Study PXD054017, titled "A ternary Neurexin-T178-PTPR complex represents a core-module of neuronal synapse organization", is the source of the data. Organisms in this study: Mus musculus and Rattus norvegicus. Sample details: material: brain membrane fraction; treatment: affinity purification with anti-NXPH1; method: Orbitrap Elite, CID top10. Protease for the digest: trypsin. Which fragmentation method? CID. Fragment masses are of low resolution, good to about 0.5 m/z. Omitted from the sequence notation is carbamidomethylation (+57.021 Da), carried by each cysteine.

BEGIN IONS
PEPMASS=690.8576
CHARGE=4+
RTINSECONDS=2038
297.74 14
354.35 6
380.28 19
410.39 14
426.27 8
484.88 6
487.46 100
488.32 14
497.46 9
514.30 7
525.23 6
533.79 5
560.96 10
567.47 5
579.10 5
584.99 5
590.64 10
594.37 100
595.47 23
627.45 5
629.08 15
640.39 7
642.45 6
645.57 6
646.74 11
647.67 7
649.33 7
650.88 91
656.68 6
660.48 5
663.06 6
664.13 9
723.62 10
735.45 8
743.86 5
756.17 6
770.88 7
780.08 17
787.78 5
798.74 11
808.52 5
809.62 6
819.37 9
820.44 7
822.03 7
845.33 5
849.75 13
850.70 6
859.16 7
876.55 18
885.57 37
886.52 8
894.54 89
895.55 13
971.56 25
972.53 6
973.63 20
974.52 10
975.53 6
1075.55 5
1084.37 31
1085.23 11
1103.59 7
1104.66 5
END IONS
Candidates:
#1 GTAPAASQ[Deamidated]PAGKPQPGPTTAPGPQPAGPPR (confidence 45%)
#2 GTAPAASQPAGKPQ[Deamidated]PGPTTAPGPQPAGPPR (confidence 35%)
The doubt is over which residue is modified.
Peak assignments for the leading candidate:
y10++ 487.46
y6 594.37
b20++ 894.54
b20-H2O++ 885.57
b24++ 1084.37
b22++ 971.56
y6 isotope 595.47
y10 973.63
b5-H2O 380.28
y9 876.55
y6++ 297.74
y8++ 410.39
y10 isotope 974.52
y5 497.46
y8 819.37
y4 426.27
b19++ 859.16
b18++ 808.52